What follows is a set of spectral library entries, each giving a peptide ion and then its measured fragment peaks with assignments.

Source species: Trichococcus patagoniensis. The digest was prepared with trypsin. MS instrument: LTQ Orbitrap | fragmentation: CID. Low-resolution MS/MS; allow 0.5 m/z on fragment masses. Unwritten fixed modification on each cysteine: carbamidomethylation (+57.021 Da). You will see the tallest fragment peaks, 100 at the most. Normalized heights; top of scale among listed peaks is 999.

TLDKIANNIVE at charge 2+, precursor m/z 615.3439
(215.1 38)[b2]  (247.1 78)[y2]  (286.3 29)  (360.5 26)  (383.9 31)  (412.7 45)  (419.1 65)  (435.3 37)
(440.2 42)[b4-H2O]  (441.1 53)[b4-NH3]  (448.0 31)  (457.5 30)  (458.2 28)[b4]  (463.7 34)  (469.6 34)  (472.8 27)
(478.3 53)  (481.5 38)  (483.5 60)  (492.2 356)[b9(2+)]  (493.3 37)  (506.2 37)  (508.3 26)  (511.5 63)
(518.7 52)  (524.2 88)  (527.8 97)  (533.0 335)  (540.1 39)  (541.6 831)[b10(2+)]  (544.7 162)  (549.6 31)
(557.7 59)  (570.3 28)[y5-H2O]  (571.1 69)  (582.6 111)  (587.1 71)  (588.0 129)[y5]  (594.0 246)  (597.2 54)
(598.1 83)  (605.9 102)  (606.6 67)  (641.1 35)  (642.3 209)[b6]  (650.1 63)  (656.7 32)  (659.3 67)[y6]
(663.4 45)  (667.8 33)  (677.9 26)  (682.5 28)  (685.3 38)  (688.2 31)  (690.0 27)  (698.6 33)
(710.8 34)  (715.2 30)  (723.7 26)  (735.1 35)  (739.1 30)  (740.8 37)  (742.0 66)  (748.6 52)
(749.5 28)  (752.6 39)  (755.8 50)  (756.5 53)  (759.4 46)  (771.0 36)  (771.9 67)  (777.9 32)
(785.7 34)  (793.2 45)  (807.8 47)  (809.8 53)  (814.1 34)  (816.1 127)  (816.8 144)  (817.7 50)
(821.6 40)  (836.5 39)  (841.3 37)  (847.3 29)  (849.1 49)  (850.0 52)  (870.4 138)[b8]  (889.4 60)
(893.2 28)  (916.0 33)  (926.7 29)  (954.0 28)  (983.2 999)[b9]  (1013.4 31)  (1015.2 189)[y9]  (1015.8 72)
(1047.8 50)  (1065.5 59)  (1081.9 133)  (1082.6 593)[b10]
Est. probability: 99%

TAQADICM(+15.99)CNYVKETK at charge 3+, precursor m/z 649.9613
(214.3 13)  (283.1 11)  (288.0 13)  (298.4 11)  (312.8 18)  (372.2 14)  (376.3 21)  (435.0 33)
(438.7 23)  (440.3 24)  (466.8 23)  (480.2 28)  (495.2 11)  (535.7 26)  (544.9 10)  (553.5 11)
(575.2 20)  (586.7 390)  (587.5 31)  (592.6 332)[y14(3+)]  (593.4 16)  (594.9 11)  (596.5 20)  (599.6 17)
(604.6 22)  (608.0 24)  (608.8 14)  (616.4 102)[y15(3+)]  (618.3 24)  (620.2 30)  (623.1 27)  (628.6 29)
(629.6 54)  (631.8 52)  (633.0 47)  (634.3 37)  (638.1 21)  (639.1 34)  (640.8 21)  (641.4 11)
(656.2 19)  (674.9 128)[y10(2+)]  (676.0 15)  (682.6 17)  (698.6 30)  (706.9 28)  (731.3 63)[y11(2+)]  (738.0 15)
(739.0 28)  (750.3 13)  (760.0 28)  (766.5 33)  (778.9 17)  (788.7 227)[y12(2+)]  (789.6 87)  (792.4 45)
(797.1 20)  (799.9 10)  (815.3 16)  (817.4 18)  (824.3 516)[y13(2+)]  (825.0 281)  (842.2 12)  (844.6 11)
(850.5 19)  (857.3 13)  (874.6 22)  (879.6 165)[y14-H2O(2+)]  (880.3 98)[y14-NH3(2+)]  (888.5 999)[y14(2+)]  (890.3 10)  (891.7 25)
(923.8 27)[y15(2+)]  (924.4 19)  (953.9 12)  (1009.2 11)  (1097.9 17)  (1331.3 11)
Est. probability: 99%

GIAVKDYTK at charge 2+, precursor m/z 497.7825
(147.1 36)[y1]  (170.3 63)  (171.1 92)[b2]  (184.6 50)  (201.1 37)  (213.0 29)  (215.6 35)  (234.7 36)
(241.8 175)  (252.5 86)  (312.2 46)  (313.3 59)  (319.5 27)  (336.9 44)  (339.4 26)  (341.0 62)
(377.3 98)[y6(2+)]  (380.2 200)  (385.0 29)  (397.5 46)  (401.5 28)  (410.8 232)  (411.5 57)  (412.8 786)[y7(2+)]
(413.9 71)  (415.1 80)  (418.2 63)  (419.3 95)  (433.4 51)  (435.5 53)  (438.8 33)  (448.8 26)
(451.8 69)  (452.7 101)  (453.5 72)  (456.2 28)  (462.4 37)  (465.5 549)  (468.0 45)  (470.8 44)
(471.7 54)  (476.1 47)  (479.9 489)  (480.9 47)  (482.3 31)  (484.1 41)  (485.2 120)  (486.6 34)
(488.5 380)[precursor-H2O(2+)]  (489.2 75)  (508.2 55)  (509.4 28)  (515.5 41)  (516.8 79)  (517.4 57)  (521.2 93)
(526.3 100)[y4]  (527.4 38)[y4 iso1]  (531.3 118)  (531.9 37)  (535.7 30)  (557.5 100)  (566.3 39)[b6-H2O]  (577.0 26)
(584.4 307)[b6]  (587.5 38)  (594.1 56)  (595.5 154)  (609.0 39)  (613.3 36)  (614.0 40)  (618.1 55)
(633.2 35)  (636.2 96)[y5-H2O]  (644.2 166)  (649.1 36)  (652.9 999)  (653.8 767)  (654.5 245)[y5]  (663.9 29)
(696.6 31)  (710.3 32)  (720.7 36)  (722.9 38)  (724.1 112)  (753.3 432)[y6]  (759.2 50)  (765.4 47)
(767.3 31)  (793.0 42)  (794.3 59)  (795.3 33)  (806.1 141)  (819.0 43)  (824.3 552)[y7]  (828.8 42)
(837.3 76)  (838.6 26)  (848.4 235)[b8]  (865.2 80)
Est. probability: 99%

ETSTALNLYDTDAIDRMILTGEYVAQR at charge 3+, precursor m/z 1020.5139
(342.8 111)  (383.1 78)[y6(2+)]  (385.2 64)  (454.0 96)  (471.6 67)  (490.4 80)[b5]  (508.2 122)  (509.7 69)
(572.1 96)  (584.9 195)  (681.0 145)  (741.4 137)  (765.0 59)  (776.8 212)[y13(2+)]  (779.8 58)  (793.0 111)
(795.6 98)  (807.7 60)  (812.3 204)[b15(2+) or b8-H2O]  (813.3 107)  (822.6 157)[y7]  (830.8 61)  (832.8 71)[y14(2+)]  (872.8 123)
(877.5 188)  (880.9 123)  (908.8 110)  (923.2 109)[y8]  (925.7 63)  (935.2 78)  (940.1 187)  (953.6 69)
(958.5 130)  (968.7 57)  (976.7 286)[y17(2+)]  (981.4 157)  (983.1 112)  (984.1 261)  (986.9 268)  (988.4 63)
(991.2 62)  (993.6 411)[b9]  (995.2 102)  (1002.0 219)  (1008.9 143)  (1011.0 79)  (1034.2 628)[y18(2+)]  (1036.1 282)
(1059.8 578)  (1061.0 333)  (1066.5 151)  (1075.9 268)  (1076.8 352)  (1078.2 61)  (1101.1 154)  (1102.2 153)
(1110.6 408)[b20-H2O(2+)]  (1111.2 135)  (1115.5 670)[y19(2+)]  (1116.1 350)  (1119.0 453)  (1119.8 193)  (1131.2 81)  (1136.1 72)
(1139.0 92)[b21-H2O(2+)]  (1140.0 80)  (1149.7 119)[y10]  (1171.7 492)  (1172.5 286)  (1189.0 112)  (1194.6 101)  (1205.7 67)
(1210.6 58)  (1211.5 139)  (1220.7 105)  (1229.0 999)[y21(2+)]  (1230.1 162)  (1263.6 105)[y11-NH3]  (1275.9 226)  (1277.6 126)
(1282.6 245)  (1285.3 673)[b23-H2O(2+) or y22(2+)]  (1286.2 324)  (1287.2 172)  (1308.6 141)  (1321.4 313)[y23(2+)]  (1322.4 69)  (1335.1 74)
(1339.4 187)  (1344.0 304)[b24(2+)]  (1367.3 123)  (1397.0 83)  (1406.4 204)  (1407.5 96)  (1415.6 117)[y25(2+)]  (1434.1 129)
(1458.9 146)  (1473.2 157)  (1508.3 66)  (1698.7 96)
Est. probability: 99%